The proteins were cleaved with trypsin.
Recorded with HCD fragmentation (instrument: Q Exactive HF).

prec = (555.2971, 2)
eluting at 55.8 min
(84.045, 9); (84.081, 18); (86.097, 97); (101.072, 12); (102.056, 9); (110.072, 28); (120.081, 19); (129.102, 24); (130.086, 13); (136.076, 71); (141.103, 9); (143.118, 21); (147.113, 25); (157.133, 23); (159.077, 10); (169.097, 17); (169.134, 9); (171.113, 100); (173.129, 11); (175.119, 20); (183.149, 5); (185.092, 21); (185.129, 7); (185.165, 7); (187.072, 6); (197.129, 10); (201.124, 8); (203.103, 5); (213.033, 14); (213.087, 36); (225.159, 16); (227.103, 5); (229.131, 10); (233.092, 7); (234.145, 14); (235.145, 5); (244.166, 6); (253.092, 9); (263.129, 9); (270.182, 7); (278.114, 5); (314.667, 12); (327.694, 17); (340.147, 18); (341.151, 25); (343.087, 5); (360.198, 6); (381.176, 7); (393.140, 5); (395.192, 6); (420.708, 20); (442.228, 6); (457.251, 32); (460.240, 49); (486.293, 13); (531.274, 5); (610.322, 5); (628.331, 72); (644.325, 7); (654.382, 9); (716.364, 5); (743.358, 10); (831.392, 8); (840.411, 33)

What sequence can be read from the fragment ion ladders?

Neutral precursor mass: 1108.580 Da, from m/z 555.2971 at charge 2+.

The y ladder begins at 19.018 (water plus a proton) and is read from the C-terminus:
y1 147.113: +128.095 = K
y2 234.145: +87.032 = S
y4 460.240: +226.095 = a gap (could be E + P, in either order)
y5 531.274: +71.034 = A
y6 628.331: +97.057 = P
y7 743.358: +115.027 = D
y8 840.411: +97.053 = P
Whole peptide (MH+) minus the last y ion: 269.18 = a gap (could be L/I + R, in either order)

From a start of one proton (1.007), the b ions read from the N-terminal end:
b2 171.113: +170.106 = a gap (could be A + V, or G + L/I, in either order)
b3 270.182: +99.069 = V

Together the steps give {170.106}VPDPA{226.095}SK, with each open stretch written as its mass.

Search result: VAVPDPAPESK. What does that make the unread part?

VA accounts for the 170.106 gap (calc. 170.106).
PE accounts for the 226.095 gap (calc. 226.095).
Its calculated mass is 1108.576 Da, and the precursor gives 1108.580.

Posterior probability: 0.99
Assignments:
84.045	imm. E-H2O
84.081	imm. K-NH3
102.056	imm. E
129.102	y(1)-H2O
130.086	y(1)-NH3
143.118	a(2)
147.113	y(1)
171.113	b(2)
234.145	y(2)
270.182	b(3)
314.667	y(6)^2+
381.176	int(PDPA)
395.192	int(PAPE)
420.708	y(8)^2+
442.228	y(4)-H2O
460.240	y(4)
531.274	y(5)
610.322	y(6)-H2O
628.331	y(6)
743.358	y(7)
840.411	y(8)